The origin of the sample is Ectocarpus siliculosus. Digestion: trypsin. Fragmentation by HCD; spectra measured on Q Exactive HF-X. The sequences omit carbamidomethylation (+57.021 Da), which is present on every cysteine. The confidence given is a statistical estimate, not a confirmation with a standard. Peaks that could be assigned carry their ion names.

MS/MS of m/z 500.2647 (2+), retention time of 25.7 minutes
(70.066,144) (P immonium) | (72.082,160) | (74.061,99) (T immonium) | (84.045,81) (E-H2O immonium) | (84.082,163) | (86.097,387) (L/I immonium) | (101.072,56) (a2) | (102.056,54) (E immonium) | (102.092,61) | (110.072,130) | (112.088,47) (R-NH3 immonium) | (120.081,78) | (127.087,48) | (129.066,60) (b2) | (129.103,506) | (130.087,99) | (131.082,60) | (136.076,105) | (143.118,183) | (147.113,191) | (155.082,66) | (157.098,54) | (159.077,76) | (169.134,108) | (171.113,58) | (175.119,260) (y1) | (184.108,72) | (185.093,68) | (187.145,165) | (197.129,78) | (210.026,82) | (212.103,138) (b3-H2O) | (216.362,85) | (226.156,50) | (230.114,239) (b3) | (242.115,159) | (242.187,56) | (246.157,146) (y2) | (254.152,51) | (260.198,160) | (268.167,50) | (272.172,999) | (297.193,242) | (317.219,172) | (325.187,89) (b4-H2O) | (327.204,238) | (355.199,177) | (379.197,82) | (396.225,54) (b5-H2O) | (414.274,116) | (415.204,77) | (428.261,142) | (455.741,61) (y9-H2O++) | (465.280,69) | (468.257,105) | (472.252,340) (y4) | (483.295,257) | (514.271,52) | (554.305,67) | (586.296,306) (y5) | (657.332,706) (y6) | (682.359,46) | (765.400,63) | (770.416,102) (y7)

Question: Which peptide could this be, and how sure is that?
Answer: {"AGTIANPEAR": "firm"}